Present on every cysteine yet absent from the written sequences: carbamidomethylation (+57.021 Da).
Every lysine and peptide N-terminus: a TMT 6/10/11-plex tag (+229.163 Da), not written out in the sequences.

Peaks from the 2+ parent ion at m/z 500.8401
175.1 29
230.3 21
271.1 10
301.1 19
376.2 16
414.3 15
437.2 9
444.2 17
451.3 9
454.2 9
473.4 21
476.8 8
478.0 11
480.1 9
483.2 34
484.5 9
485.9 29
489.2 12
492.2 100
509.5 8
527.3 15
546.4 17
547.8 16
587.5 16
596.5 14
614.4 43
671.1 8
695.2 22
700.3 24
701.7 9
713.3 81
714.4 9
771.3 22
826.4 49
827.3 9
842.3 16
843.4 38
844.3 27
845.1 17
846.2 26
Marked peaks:
y1: 175.1
y2-17: 271.1
b1: 301.1
b2: 414.3
precursor-18(2+): 492.2
b3-18: 509.5
b3: 527.3
y5: 587.5
b4: 614.4
y6: 700.3
b5: 713.3
b5 13C: 714.4
b6: 826.4
b6 13C: 827.3
Suggested sequence: ALLSVLR, probable; alternatively ALLSVIR, unlikely
PTMs: only the fixed ones | Elemental formula: C43[13C]4H86N11[15N]O11 | Calculated mass: 999.6644 Da | Precursor mass error: +1.3 ppm | Share of listed intensity explained: 49% | Observed mass: 999.666 Da | Residues the ladder does not order: none

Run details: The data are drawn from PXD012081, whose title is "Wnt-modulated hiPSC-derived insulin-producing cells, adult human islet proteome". This sample is of Homo sapiens origin. The sample: run type: fraction series; material: hiPSC-derived pancreatic endocrine cells and adult pancreatic islets (mixed in TMT pool); extract: basic pH reversed-phase peptide fraction. The proteins underwent trypsin digestion. Mass spectrometer Orbitrap Fusion, fragmentation CID. Expect fragment mass errors of up to 0.5 m/z.